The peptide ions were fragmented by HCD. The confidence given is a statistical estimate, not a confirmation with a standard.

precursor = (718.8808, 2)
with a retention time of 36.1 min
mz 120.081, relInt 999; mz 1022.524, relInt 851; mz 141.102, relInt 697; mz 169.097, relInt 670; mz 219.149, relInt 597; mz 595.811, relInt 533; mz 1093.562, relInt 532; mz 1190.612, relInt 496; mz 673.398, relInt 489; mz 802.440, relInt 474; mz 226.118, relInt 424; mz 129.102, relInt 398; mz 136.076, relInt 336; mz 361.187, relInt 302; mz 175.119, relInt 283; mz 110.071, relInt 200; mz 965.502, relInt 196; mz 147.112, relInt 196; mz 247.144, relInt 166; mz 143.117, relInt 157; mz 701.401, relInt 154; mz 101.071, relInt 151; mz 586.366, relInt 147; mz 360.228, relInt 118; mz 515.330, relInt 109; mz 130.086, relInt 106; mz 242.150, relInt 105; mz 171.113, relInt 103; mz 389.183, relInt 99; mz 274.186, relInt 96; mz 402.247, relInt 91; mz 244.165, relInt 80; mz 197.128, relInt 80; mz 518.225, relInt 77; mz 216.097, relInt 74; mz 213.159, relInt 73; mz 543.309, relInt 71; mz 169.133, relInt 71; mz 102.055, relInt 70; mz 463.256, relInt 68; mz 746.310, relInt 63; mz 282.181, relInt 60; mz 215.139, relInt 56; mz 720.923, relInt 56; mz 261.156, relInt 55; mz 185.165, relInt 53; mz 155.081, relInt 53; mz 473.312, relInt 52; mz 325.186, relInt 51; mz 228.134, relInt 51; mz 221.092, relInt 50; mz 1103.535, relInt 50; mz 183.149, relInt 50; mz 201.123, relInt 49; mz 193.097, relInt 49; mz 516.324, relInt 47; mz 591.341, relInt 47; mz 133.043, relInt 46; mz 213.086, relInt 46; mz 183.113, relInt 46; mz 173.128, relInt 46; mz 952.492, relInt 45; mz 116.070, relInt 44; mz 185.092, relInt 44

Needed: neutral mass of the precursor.
It is 1435.747 Da, since (m/z − 1.00728) × 2 gives that value.

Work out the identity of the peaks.
101.071 → immonium Q
102.055 → immonium E
120.081 → immonium F
136.076 → immonium Y
141.102 → int(PA-CO)
169.097 → int(PA)
169.133 → int(VP-CO)
175.119 → y1+
193.097 → int(GY-CO)
197.128 → int(VP)
219.149 → a2+
221.092 → int(GY)
226.118 → int(PAG)
228.134 → int(QV)
242.150 → int(LQ)
247.144 → b2+
274.186 → y2+
325.186 → int(VPAG)
389.183 → int(PAGY)
402.247 → y3+
515.330 → y4+
518.225 → int(PAGYE)
586.366 → y5+
595.811 → y11++
673.398 → y6+
802.440 → y7+
965.502 → y8+
1022.524 → y9+
1093.562 → y10+
1190.612 → y11+

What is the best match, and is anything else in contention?
FVPAGYESALQVR
How sure: secure, 99%

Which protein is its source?
Serine/threonine-protein kinase ATR (ATR, Q13535), residues 356 to 368.

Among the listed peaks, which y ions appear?
y1, y2, y3, y4, y5, y6, y7, y8, y9, y10 and y11.